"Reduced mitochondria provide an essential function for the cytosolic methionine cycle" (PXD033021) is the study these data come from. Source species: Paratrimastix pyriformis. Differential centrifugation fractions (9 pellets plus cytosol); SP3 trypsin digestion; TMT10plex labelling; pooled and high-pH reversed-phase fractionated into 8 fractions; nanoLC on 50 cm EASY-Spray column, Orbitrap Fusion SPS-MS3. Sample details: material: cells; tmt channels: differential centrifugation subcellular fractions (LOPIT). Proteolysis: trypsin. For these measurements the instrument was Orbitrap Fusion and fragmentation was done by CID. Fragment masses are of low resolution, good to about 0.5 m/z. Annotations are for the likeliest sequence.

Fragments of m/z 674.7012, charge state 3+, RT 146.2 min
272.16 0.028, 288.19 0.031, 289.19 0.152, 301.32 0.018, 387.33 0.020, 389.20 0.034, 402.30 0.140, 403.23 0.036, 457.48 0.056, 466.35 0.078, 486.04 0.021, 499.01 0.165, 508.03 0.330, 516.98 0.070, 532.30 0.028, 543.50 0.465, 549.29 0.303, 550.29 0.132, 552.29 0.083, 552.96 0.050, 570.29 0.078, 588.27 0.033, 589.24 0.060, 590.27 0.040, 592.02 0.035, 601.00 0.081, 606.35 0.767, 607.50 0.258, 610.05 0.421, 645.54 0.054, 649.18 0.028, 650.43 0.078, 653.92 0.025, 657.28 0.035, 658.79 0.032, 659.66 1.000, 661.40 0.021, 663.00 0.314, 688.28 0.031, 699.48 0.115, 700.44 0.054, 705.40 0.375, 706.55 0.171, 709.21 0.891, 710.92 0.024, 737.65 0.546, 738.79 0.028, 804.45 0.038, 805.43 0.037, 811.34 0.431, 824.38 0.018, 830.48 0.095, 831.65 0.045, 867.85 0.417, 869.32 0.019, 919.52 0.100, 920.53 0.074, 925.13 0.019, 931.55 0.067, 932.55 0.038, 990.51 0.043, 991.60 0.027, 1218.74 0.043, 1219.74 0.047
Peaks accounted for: 272.16 y2-NH3; 289.19 y2; 301.32 b1; 402.30 y3; 403.23 y3 iso1; 508.03 b8-H2O(2+); 516.98 b8(2+); 532.30 y4-NH3; 543.50 b9-H2O(2+); 549.29 y4; 550.29 y4 iso1; 552.29 b9(2+) or b4-H2O; 570.29 b4; 601.00 b10-H2O(2+); 606.35 y5; 607.50 y5 iso1; 610.05 b10(2+); 650.43 b11-H2O(2+); 659.66 b11(2+); 699.48 b5; 700.44 b5 iso1; 705.40 y6; 706.55 y6 iso1; 709.21 b12(2+); 737.65 b13(2+); 804.45 y7; 811.34 b14(2+); 830.48 b6; 831.65 b6 iso1; 867.85 b15(2+); 919.52 y8; 920.53 y8 iso1; 931.55 b7; 932.55 b7 iso1; 990.51 y9; 991.60 y9 iso1; 1218.74 b10
Proposed peptide: [TMT6plex]-AIGVEMTTADVVGFLNR, probability 0.99
Error: -0.0 ppm
Matched intensity: 86%
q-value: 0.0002
Protein: phenylalanine--tRNA ligase (PAPYR_881, A0ABQ8UT16)
Location: 318-334
Neutral mass: 2021.082 Da
Order taken from the database: I2-V4, N16-R17